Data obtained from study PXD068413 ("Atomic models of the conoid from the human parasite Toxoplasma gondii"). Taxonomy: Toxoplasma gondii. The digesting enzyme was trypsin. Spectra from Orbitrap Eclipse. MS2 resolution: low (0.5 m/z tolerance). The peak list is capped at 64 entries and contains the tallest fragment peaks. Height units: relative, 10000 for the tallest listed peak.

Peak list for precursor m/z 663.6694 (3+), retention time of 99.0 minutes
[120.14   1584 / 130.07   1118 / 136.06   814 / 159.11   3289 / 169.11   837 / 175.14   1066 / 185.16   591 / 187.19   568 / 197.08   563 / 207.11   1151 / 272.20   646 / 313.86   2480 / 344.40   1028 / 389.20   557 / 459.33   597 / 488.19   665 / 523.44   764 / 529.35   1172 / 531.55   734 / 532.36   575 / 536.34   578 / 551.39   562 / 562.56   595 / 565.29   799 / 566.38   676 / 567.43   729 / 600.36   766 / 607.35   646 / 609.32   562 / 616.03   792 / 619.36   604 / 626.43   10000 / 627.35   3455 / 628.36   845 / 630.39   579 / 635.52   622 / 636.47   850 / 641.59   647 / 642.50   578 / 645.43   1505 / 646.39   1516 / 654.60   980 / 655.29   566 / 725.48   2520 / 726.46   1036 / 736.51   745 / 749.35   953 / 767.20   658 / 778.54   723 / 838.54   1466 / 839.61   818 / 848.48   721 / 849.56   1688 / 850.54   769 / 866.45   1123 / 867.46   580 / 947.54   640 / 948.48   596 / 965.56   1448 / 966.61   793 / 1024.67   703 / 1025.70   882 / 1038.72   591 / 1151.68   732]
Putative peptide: SFGSC(cam)DLVVWLVPPQER - 99%
Modifications: carbamidomethylation on C5; Calculated mass: 1987.9826 Da; Error: +1.9 ppm; Intensity explained: 59%; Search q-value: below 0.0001; Protein match: GYF domain-containing protein (TGME49_311880, A0A125YI95); Residues: 202-218
Peak identities:
- imm. F, 120.14
- imm. W, 159.11
- y1, 175.14
- a2, 207.11
- y5^2, 313.86
- y4, 529.35
- y9^2, 562.56
- b10-H2O^2, 567.43
- y5-NH3, 609.32
- y5, 626.43
- y5 M+1, 627.35
- y6, 725.48
- y6 M+1, 726.46
- b7-H2O, 749.35
- y7, 838.54
- y7 M+1, 839.61
- b8-H2O, 848.48
- y14^2, 849.56
- b8, 866.45
- b8 M+1, 867.46
- b9-H2O, 947.54
- b9, 965.56
- b9 M+1, 966.61
- y8, 1024.67
- b10, 1151.68